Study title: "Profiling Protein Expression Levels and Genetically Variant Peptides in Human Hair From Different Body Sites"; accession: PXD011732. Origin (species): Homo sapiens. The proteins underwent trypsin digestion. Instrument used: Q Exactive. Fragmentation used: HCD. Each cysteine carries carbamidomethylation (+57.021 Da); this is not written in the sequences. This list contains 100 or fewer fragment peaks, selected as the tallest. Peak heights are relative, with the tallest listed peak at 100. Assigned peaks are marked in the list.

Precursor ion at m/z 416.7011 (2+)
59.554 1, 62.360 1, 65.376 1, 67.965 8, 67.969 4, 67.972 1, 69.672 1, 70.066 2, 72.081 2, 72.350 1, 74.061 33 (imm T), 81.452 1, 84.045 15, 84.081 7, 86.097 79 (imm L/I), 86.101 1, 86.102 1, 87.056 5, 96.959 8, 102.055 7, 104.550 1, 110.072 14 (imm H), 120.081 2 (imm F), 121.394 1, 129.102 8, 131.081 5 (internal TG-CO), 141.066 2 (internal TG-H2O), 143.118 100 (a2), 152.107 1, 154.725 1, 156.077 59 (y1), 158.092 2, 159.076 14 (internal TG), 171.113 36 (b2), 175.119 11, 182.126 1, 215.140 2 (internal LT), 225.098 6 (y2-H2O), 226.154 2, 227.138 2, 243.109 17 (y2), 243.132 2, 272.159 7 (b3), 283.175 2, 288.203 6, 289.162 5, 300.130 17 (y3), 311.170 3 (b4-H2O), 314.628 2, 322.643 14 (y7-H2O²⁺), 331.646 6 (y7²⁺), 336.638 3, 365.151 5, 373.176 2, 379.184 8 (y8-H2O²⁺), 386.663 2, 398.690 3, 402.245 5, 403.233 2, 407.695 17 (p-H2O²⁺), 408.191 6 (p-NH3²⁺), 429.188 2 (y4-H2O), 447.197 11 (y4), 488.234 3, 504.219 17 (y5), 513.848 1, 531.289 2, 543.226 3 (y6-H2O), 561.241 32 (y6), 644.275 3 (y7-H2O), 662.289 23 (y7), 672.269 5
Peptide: GLTGGFGSH, 0.99
PTMs: none
Molecular formula: C36H53N11O12
Calculated monoisotopic mass: 831.3875 Da
Cleavages seen: 7 of 8
Cleavage: one end was not made by the enzyme
Order not shown by the fragments: G1-L2